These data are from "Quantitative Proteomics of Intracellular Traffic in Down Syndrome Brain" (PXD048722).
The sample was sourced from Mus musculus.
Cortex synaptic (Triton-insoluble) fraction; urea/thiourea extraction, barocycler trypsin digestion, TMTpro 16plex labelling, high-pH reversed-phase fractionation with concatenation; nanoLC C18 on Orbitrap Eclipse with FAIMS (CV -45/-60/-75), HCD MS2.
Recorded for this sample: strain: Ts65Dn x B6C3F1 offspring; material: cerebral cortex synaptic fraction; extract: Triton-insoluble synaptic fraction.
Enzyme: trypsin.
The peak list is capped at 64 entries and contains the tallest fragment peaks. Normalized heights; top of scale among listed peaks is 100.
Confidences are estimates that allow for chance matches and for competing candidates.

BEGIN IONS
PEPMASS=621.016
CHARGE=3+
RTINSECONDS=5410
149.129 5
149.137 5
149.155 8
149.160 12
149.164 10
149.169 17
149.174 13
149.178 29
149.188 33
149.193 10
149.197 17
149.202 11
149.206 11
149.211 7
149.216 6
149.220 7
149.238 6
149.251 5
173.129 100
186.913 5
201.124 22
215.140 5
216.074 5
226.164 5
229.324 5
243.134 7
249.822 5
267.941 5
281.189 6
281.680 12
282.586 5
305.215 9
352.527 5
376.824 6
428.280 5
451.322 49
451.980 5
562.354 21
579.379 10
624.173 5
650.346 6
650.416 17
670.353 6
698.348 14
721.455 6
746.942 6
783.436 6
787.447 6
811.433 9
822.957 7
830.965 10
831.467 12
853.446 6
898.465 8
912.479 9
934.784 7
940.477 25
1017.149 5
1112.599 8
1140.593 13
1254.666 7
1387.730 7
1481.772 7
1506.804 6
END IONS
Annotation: 451.322 is y1, 226.164 is y1++, 579.379 is y2, 650.416 is y3, 721.455 is y4, 787.447 is y11++, 830.965 is y12++, 201.124 is b2, 898.465 is b8, 1140.593 is b10, 562.354 is y2-NH3, 281.680 is y2-NH3++, 173.129 is a2, 1112.599 is a10, 305.215 is tag ion, 831.467 is y12++ iso1
Call: TVSPDRLELEAAQK[TMTpro] (near certain)
Mods: a TMTpro tag on K14
Chemical formula: C74[13C]7H138N20[15N]2O27
Calculated mass: 1860.0277 Da
Share of listed intensity explained: 42%
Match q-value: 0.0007
Protein: Importin subunit beta-1 (Kpnb1, P70168)
Taxon: Mus musculus
Measured neutral mass: 1860.026 Da
Residues whose order the peaks leave open: T1-V2, P4-E8, L9-E10